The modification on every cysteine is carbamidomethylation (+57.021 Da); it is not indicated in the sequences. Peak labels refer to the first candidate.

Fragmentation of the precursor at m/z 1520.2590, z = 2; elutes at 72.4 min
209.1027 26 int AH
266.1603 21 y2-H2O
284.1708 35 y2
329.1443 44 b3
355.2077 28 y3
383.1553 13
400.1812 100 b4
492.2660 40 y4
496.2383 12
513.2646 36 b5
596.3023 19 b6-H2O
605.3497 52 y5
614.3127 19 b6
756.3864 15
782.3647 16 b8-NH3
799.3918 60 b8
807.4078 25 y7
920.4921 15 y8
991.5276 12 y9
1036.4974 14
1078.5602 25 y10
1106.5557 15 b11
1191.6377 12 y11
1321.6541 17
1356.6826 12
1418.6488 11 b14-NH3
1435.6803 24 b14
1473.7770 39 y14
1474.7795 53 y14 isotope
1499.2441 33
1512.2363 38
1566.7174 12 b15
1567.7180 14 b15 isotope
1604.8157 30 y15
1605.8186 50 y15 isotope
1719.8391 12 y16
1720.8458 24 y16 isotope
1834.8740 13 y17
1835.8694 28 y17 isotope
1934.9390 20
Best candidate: [Carbamyl]-VADALTNAVAHVDDMPNALSALSDLHAHK
Confidence: 0.99
Molecular formula: C129H207N39O44S | Calculated monoisotopic mass: 3038.4880 Da | Intensity explained: 84% | Cleavages seen: 19 of 28 | From protein: Hemoglobin subunit alpha (HBA1, P69905) | Organism: Homo sapiens | Neutral mass: 3038.503 Da | Order not shown by the fragments: V1-D3, N7-A8, V9-H11, P16-A18, S23-D24, H28-K29

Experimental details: The sample comes from Homo sapiens. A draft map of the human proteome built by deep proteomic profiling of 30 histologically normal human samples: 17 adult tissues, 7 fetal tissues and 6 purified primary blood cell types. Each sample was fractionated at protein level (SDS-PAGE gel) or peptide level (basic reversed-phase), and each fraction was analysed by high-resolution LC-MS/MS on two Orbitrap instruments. The sample: clinical group: histologically normal; time: fetal; material: testis; extract: basic reversed-phase peptide fractionation; method: basic reversed-phase fractionation, LTQ Orbitrap Elite; fraction: 14. Protease for the digest: trypsin. Fragmented by HCD.